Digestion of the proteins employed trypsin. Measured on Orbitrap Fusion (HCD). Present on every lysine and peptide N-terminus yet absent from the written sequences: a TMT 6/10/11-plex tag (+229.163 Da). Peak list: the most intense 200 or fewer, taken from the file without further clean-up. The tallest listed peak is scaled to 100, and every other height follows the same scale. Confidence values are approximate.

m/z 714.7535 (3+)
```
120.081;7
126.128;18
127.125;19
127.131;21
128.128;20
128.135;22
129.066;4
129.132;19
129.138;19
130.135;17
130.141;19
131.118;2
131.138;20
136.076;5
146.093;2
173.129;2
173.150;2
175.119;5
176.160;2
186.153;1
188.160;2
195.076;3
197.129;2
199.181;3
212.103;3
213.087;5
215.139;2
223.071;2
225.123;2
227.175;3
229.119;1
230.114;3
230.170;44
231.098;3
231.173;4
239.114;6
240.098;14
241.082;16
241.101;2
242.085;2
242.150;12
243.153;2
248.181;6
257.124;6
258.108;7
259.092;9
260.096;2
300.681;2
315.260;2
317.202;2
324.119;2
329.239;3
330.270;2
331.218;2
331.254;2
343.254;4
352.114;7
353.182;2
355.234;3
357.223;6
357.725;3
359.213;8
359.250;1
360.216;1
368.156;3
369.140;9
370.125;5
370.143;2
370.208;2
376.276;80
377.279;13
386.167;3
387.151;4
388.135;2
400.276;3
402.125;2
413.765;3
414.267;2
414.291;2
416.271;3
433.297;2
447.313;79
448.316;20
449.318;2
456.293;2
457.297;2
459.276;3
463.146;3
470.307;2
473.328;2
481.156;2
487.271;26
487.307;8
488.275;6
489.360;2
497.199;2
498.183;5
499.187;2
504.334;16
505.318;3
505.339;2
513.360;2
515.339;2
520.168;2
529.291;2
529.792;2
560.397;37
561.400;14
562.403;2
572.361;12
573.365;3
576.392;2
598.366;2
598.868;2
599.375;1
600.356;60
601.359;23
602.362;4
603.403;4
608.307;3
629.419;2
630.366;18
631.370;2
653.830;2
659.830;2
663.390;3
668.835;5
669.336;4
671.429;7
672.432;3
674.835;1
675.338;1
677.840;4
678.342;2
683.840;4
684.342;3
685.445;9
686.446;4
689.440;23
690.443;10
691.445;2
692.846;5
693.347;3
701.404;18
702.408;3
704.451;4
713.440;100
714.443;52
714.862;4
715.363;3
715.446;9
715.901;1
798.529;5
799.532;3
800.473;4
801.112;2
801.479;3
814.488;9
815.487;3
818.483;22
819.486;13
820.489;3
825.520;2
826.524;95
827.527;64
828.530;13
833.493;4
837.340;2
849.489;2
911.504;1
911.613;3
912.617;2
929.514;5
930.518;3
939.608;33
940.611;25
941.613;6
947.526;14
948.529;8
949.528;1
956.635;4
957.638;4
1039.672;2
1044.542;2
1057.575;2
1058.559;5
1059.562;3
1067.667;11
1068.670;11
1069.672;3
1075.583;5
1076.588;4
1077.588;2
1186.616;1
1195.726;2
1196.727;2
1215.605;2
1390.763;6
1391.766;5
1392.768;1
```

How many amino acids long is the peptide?
A total of 14 residues.

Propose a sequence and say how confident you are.
EQLLLLQQEEELAK (very high)

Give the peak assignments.
376.276 y1, 447.313 y2, 560.397 y3, 689.440 y4, 818.483 y5, 947.526 y6, 1075.583 y7, 359.213 b1, 487.271 b2, 600.356 b3, 826.524 b5, 939.608 b6, 1067.667 b7, 1195.726 b8, 359.250 y1-NH3, 671.429 y4-H2O, 800.473 y5-H2O, 929.514 y6-H2O, 1057.575 y7-H2O, 1058.559 y7-NH3, 529.291 y7-H2O++, 1186.616 y8-NH3, 331.218 a1, 459.276 a2, 572.361 a3, 798.529 a5, 911.613 a6, 1039.672 a7, 199.181 internal LL-CO, 227.175 internal LL, 230.114 internal QE-CO, 231.098 internal EE-CO, 240.098 internal QE-H2O, 241.082 internal EE-H2O, 242.150 internal QL, 257.124 internal QQ, 258.108 internal QE, 259.092 internal EE, 355.234 internal QLL, 368.156 internal QQE-H2O, 369.140 internal QEE-H2O, 370.125 internal EEE-H2O, 370.208 internal LQQ, 386.167 internal QQE, 387.151 internal QEE, 388.135 internal EEE, 230.170 intact tag, 126.128 reporter, 127.125 reporter, 127.131 reporter, 128.128 reporter, 128.135 reporter, 129.132 reporter, 129.138 reporter, 130.135 reporter, 130.141 reporter, 131.138 reporter, 231.173 intact tag 13C, 241.101 internal QE-H2O 13C, 242.085 internal EE-H2O 13C, 243.153 internal QL 13C, 260.096 internal EE 13C, 360.216 b1 13C, 370.143 internal QEE-H2O 13C, 377.279 y1 13C, 448.316 y2 13C, 449.318 y2 13C2, 488.275 b2 13C, 529.792 y7-H2O++ 13C, 561.400 y3 13C, 562.403 y3 13C2, 573.365 a3 13C, 601.359 b3 13C, 602.362 b3 13C2, 672.432 y4-H2O 13C, 690.443 y4 13C, 691.445 y4 13C2, 799.532 a5 13C, 801.479 y5-H2O 13C, 819.486 y5 13C, 820.489 y5 13C2, 827.527 b5 13C, 828.530 b5 13C2, 912.617 a6 13C, 930.518 y6-H2O 13C, 940.611 b6 13C, 941.613 b6 13C2, 948.529 y6 13C, 949.528 y6 13C2, 1059.562 y7-NH3 13C, 1068.670 b7 13C, 1069.672 b7 13C2, 1076.588 y7 13C, 1077.588 y7 13C2, 1196.727 b8 13C

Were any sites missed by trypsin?
No missed cleavages.

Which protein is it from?
histone deacetylase (HDAC4, M9PHQ2), residues 741 to 754; number of other genes with the same peptide: 2.

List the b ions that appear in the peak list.
b1, b2, b3, b5, b6, b7 and b8.